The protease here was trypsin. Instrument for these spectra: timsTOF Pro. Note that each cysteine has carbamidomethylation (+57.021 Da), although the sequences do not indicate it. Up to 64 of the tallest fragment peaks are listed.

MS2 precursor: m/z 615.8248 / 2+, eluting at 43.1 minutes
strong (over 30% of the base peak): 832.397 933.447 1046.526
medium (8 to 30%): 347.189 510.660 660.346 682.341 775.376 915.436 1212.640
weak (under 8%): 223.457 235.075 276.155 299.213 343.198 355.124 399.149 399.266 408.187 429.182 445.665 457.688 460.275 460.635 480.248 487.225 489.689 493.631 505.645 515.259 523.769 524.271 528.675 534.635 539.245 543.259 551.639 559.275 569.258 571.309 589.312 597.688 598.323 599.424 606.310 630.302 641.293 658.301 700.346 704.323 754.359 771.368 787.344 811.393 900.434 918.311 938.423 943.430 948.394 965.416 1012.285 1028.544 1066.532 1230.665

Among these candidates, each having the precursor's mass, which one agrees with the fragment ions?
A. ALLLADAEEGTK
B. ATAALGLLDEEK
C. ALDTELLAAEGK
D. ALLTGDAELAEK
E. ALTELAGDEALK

ALLTGDAELAEK, labeled D. Matches among the b and y ions: 3 for A, 1 for B, 2 for C, 12 for D and 4 for E.

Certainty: 0.99
Fragment assignments:
* 933.447 = y9+
* 832.397 = y8+
* 1046.526 = y10+
* 775.376 = y7+
* 915.436 = y9-H2O+
* 347.189 = y3+
* 660.346 = y6+
* 571.309 = b6+
* 589.312 = y5+
* 523.769 = y10++
* 771.368 = b8+
* 399.266 = b4+
* 1066.532 = b11-H2O+
* 276.155 = y2+
* 460.275 = y4+
* 515.259 = y10-NH3++
* 408.187 = y8-NH3++